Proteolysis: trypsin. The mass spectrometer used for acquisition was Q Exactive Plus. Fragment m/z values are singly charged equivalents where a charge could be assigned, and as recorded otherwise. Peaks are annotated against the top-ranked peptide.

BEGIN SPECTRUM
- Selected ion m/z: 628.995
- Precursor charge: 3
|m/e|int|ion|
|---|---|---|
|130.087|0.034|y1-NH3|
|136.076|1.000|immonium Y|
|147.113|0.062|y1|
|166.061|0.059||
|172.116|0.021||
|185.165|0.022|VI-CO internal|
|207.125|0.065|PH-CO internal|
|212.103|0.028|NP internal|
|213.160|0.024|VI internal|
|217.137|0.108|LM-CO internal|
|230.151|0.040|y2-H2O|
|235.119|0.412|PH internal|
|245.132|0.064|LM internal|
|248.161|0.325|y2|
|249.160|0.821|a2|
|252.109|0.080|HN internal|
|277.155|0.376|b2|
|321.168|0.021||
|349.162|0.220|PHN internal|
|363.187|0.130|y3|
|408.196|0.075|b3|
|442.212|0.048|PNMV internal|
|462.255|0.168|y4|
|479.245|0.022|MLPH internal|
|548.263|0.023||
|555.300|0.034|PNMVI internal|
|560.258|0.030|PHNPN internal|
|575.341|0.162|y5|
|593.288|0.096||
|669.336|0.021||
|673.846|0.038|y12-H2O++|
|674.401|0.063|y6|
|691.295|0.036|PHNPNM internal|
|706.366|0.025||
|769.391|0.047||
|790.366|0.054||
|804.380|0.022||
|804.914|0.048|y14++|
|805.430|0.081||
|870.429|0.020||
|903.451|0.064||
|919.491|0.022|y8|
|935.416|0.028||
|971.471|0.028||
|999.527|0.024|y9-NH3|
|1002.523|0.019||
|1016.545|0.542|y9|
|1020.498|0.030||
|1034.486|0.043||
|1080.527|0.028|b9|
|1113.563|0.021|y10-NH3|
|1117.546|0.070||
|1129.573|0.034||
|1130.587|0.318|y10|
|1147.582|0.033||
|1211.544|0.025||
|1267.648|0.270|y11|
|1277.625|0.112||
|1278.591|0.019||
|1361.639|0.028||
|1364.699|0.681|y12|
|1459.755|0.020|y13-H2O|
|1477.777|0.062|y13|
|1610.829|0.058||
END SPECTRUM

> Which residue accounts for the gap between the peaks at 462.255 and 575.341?
Taking the difference yields 113.086, in agreement with leucine or isoleucine (L/I), residue mass 113.084.

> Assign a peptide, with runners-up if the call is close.
YLMLPHNPNMVIVDTK (99%)

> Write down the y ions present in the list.
y1, y2, y3, y4, y5, y6, y8, y9, y10, y11, y12, y13 and y14.

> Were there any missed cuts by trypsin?
Missed cleavages: none.

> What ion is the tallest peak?
The peak at m/z 136.076 belongs to immonium Y, i.e. the immonium ion of tyrosine.

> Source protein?
Glycerol dehydrogenase (WP5S18C02_47850, A0A6S5KHI5), residues 140 to 155; it is shared, with other genes numbering 7.